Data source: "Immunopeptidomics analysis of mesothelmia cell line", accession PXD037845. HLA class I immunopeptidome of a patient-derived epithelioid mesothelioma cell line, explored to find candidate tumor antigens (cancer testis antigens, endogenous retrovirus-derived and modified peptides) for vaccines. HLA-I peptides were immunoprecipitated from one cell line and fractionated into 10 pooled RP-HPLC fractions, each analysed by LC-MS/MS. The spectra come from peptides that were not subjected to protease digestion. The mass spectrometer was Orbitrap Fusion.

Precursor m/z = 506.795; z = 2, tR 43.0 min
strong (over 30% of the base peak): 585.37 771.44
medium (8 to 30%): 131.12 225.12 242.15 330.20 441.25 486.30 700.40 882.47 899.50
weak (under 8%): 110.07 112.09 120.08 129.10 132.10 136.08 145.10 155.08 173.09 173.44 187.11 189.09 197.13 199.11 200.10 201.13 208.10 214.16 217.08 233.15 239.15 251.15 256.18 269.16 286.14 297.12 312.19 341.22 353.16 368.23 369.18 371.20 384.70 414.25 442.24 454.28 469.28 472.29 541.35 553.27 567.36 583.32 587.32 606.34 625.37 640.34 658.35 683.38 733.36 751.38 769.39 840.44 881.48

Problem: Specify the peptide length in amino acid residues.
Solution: Length: 9 residues.

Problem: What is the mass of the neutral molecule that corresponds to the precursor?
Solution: It is 1011.575 Da, since (m/z − 1.00728) × 2 gives that value.

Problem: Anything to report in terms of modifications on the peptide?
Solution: Modifications to report: none.

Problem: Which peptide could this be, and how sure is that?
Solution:
- LQADVRPTL (confidence 0.99)

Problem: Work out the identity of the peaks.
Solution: [(112.09, "Imm-R-NH3"), (132.10, "y1"), (199.11, "internal PT"), (200.10, "internal QA"), (214.16, "a2"), (225.12, "b2-NH3"), (233.15, "y2"), (242.15, "b2"), (256.18, "internal VR"), (286.14, "internal ADV"), (312.19, "y3-H2O"), (330.20, "y3"), (371.20, "internal DVR"), (441.25, "b8^2"), (442.24, "internal ADVR"), (454.28, "internal VRPT"), (469.28, "y4-NH3"), (486.30, "y4"), (567.36, "y5-H2O"), (585.37, "y5"), (683.38, "b6"), (700.40, "y6"), (771.44, "y7"), (881.48, "b8"), (882.47, "y8-NH3"), (899.50, "y8")]

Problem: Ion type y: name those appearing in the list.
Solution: y1, y2, y3, y4, y5, y6, y7 and y8.

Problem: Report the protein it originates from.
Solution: Probable phospholipid-transporting ATPase IIA (ATP9A, O75110), residues 655 to 663 (not unique: other genes encoding it, 1).

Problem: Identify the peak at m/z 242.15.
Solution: m/z 242.15 corresponds to b2, i.e. the first 2 residues (LQ), charge 1+.

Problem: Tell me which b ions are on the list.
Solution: b2, b6 and b8.